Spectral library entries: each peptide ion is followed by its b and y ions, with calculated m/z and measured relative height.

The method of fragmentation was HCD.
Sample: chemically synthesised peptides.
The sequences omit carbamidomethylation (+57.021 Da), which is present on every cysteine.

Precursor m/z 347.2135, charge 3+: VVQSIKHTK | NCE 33
  147.113|10000 "y1"
  357.219|3794 "y6++"
  713.430|2949 "y6"
  385.219|2947 "y3"
  248.160|1949 "y2"
  513.314|1437 "y4"
  257.161|655 "y4++"

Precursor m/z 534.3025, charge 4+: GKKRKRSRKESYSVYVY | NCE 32
  618.687|10000 "b15+++"
  182.081|4663 "y1"
  564.332|4587 "b14+++"
  651.710|3765 "b16+++"
  927.526|1239 "b15++"
  845.995|1076 "b14++"
  281.150|714 "y2"
  531.310|414 "b13+++"
  796.461|74 "b13++"
  647.327|66 "y10++"
  563.376|35 "b9++"
  377.762|25 "b6++"
  499.328|22 "b8++"
  186.124|21 "b2"

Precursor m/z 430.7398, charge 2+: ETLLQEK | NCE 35
  517.298|10000 "y4"
  276.155|4446 "y2"
  404.214|4036 "y3"
  630.382|3799 "y5"
  147.113|2391 "y1"
  231.098|768 "b2"
  731.430|555 "y6"
  259.153|416 "y4++"
  315.695|397 "y5++"
  344.182|81 "b3"
  585.324|50 "b5"
  366.219|29 "y6++"
  457.266|17 "b4"

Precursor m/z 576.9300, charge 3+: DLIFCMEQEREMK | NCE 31
  694.294|10000 "y10++"
  750.836|6362 "y11++"
  620.760|4287 "y9++"
  229.118|3779 "b2"
  1080.481|1440 "y8"
  820.398|1146 "y6"
  147.113|1042 "y1"
  949.441|1025 "y7"
  540.744|837 "y8++"
  342.202|638 "b3"
  563.297|637 "y4"
  278.153|632 "y2"
  1240.512|575 "y9"
  692.340|361 "y5"

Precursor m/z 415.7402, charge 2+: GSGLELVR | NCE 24
  516.314|10000 "y4"
  686.420|6221 "y6"
  387.271|3472 "y3"
  145.061|2118 "b2"
  629.398|1473 "y5"
  274.187|1237 "y2"
  175.119|1221 "y1"
  315.166|567 "b4"
  315.203|565 "y5++"
  387.229|546 "y7++"
  202.082|497 "b3"
  343.713|284 "y6++"
  444.209|188 "b5"
  557.293|98 "b6"
  258.661|94 "y4++"
  656.361|44 "b7"
  773.452|25 "y7"

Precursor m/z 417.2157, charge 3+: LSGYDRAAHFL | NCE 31
  279.170|10000 "y2"
  568.778|8716 "y10++"
  525.262|3081 "y9++"
  201.123|2068 "b2"
  132.102|1443 "y1"
  829.432|1284 "y7"
  834.410|1140 "b8"
  559.773|1074 "b10++"
  992.495|647 "y8"
  496.751|645 "y8++"
  357.706|633 "y6++"
  1049.516|392 "y9"
  714.405|308 "y6"
  558.303|305 "y5"
  415.219|262 "y7++"
  487.266|259 "y4"
  258.145|204 "b3"